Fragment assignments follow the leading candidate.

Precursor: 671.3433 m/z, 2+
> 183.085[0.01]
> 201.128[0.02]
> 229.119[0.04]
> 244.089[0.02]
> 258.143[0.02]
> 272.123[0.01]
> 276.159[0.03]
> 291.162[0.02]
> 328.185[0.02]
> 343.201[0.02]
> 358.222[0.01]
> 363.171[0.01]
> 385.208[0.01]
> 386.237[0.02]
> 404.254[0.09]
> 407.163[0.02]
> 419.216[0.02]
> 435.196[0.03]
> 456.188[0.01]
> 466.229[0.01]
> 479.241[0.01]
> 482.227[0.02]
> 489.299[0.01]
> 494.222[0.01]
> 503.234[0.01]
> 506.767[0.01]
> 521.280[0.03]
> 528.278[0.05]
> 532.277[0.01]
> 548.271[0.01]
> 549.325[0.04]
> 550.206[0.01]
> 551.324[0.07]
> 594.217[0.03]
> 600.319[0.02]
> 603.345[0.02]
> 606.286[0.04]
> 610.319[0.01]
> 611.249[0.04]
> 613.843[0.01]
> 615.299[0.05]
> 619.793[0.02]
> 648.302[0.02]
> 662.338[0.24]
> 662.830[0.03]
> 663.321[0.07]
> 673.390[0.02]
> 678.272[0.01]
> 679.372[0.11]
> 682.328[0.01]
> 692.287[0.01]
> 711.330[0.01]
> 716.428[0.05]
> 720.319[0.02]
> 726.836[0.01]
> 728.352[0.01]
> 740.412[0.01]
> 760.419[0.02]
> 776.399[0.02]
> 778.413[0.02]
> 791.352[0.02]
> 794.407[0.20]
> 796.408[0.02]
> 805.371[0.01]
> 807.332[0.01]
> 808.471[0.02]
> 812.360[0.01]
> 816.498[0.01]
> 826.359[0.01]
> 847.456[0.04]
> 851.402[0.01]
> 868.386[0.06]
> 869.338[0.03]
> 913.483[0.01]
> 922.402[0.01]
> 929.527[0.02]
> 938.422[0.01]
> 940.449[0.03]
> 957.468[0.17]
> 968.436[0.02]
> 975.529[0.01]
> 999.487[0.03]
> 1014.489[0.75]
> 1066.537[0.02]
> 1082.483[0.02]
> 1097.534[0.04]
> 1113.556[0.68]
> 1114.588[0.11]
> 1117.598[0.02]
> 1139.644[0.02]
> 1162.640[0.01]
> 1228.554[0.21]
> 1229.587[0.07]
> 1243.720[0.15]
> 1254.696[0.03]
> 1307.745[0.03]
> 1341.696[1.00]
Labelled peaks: 276.159 (y2 +EK), 404.254 (y3 +K), 551.324 (y4 +F), 679.372 (y5 +Q), 794.407 (y6 +D), 957.468 (y7 +Y), 479.241 (y7²⁺), 1014.489 (y8 +G), 1113.556 (y9 +V), 229.119 (b2 +LD), 328.185 (b3 +V), 385.208 (b4 +G), 548.271 (b5 +Y), 791.352 (b7 +DQ), 938.422 (b8 +F), 1066.537 (b9 +K), 258.143 (y2-H2O), 386.237 (y3-H2O), 776.399 (y6-H2O), 940.449 (y7-NH3), 606.286 (y10-NH3²⁺), 662.338 (precursor-H2O²⁺), 662.830 (precursor-NH3²⁺), 272.123 (DVG internal)
Candidates, best first:
1. LDVGYDQFKEK (very high, 99%)
Modified residues: none
Elemental formula: C61H92N14O20
Monoisotopic mass: 1340.6612 Da
Backbone bonds with an ion: 8 of 10
Likely interfering peptide: VKDANVINTIAGK (2+, m/z 671.89): 528.278 (b5), 603.345 (y6), 716.428 (y7), 1139.644 (b11)

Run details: Source species: Flavobacterium johnsoniae. Protease: trypsin. Instrument for these spectra: timsTOF Pro.